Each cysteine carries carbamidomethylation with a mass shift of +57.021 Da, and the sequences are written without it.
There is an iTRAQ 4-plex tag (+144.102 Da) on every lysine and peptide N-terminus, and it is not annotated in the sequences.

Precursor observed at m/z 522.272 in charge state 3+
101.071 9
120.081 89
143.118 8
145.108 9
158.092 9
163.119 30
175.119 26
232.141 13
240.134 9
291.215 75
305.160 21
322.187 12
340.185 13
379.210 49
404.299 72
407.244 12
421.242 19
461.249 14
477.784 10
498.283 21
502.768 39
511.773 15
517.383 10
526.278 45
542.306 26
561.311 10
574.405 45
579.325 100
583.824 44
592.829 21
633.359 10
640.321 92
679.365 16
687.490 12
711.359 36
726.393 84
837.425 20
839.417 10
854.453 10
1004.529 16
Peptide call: SFFNAQFGSLFR
Estimated confidence: near certain, 99%
Formula: C72[13C]3H105N18[15N]O18
Intensity explained: 56%
Backbone bonds with an ion: 9 of 11
Protein match: 5'-nucleotidase domain-containing protein 3 (Nt5dc3, Q3UHB1)
Position in protein: 468-479
Species: Mus musculus
Measured neutral mass: 1563.794 Da
Order taken from the database: G8-L10
Marked peaks:
101.071,immonium Q
120.081,immonium F
145.108,whole tag
158.092,y1-NH3
175.119,y1
232.141,b1
305.160,y2-NH3
322.187,y2
379.210,b2
498.283,a3
526.278,b3
561.311,y5-H2O
579.325,y5
640.321,b4
711.359,b5
726.393,y6
837.425,y7-NH3
839.417,b6
854.453,y7

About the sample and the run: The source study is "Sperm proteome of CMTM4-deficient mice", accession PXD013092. The sample material stems from Mus musculus. Cmtm4 knockout mice made by CRISPR-Cas9 show male infertility. Sperm proteins from pooled knockout and wild-type mice were compared by iTRAQ-labelled quantitative proteomics. Digestion was done with trypsin. Mass spectrometer used: Q Exactive.